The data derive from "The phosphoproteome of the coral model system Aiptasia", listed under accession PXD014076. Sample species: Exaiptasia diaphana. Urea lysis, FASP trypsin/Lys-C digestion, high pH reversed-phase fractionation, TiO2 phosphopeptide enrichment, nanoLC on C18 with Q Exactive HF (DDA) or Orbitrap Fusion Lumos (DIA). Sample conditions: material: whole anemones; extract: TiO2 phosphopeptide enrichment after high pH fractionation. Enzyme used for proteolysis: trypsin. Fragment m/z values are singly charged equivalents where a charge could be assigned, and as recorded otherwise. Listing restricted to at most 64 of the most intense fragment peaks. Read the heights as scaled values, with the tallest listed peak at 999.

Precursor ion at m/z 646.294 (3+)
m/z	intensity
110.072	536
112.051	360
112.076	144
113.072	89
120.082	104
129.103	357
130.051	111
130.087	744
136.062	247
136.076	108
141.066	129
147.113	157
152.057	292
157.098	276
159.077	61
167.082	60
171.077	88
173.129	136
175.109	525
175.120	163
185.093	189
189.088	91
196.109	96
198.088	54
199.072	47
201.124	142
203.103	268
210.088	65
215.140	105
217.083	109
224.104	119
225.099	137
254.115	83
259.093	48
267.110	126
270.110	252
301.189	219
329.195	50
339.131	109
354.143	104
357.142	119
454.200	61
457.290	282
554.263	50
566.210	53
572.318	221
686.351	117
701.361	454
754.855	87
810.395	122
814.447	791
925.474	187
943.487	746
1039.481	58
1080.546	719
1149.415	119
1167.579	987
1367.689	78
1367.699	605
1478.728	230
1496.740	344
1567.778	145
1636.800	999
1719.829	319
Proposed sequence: TTS(+79.97)AESISHELEDRPGK
Reliability: 80%
Could also be: TT(+79.97)SAESISHELEDRPGK, probability 10%
The fragments leave the site open.
From protein: Uncharacterized protein (A0A913YCI8) | Protein positions: 11-27
Peak annotations (first sequence): 110.072 is immonium H, 129.103 is y1-18, 130.087 is y1-17, 147.113 is y1, 173.129 is internal-SI-28, 175.109 is a2, 185.093 is b2-18, 189.088 is internal-ES-28, 199.072 is internal-ES-18, 201.124 is internal-SI, 203.103 is b2, 217.083 is internal-ES, 225.099 is internal-SH, 267.110 is internal-HE, 301.189 is y3, 354.143 is internal-SHE, 457.290 is y4, 572.318 is y5, 701.361 is y6, 814.447 is y7, 925.474 is y8-18, 943.487 is y8, 1080.546 is y9, 1167.579 is y10, 1367.689 is y12, 1478.728 is y13-18, 1496.740 is y13, 1567.778 is y14, 1636.800 is y15-98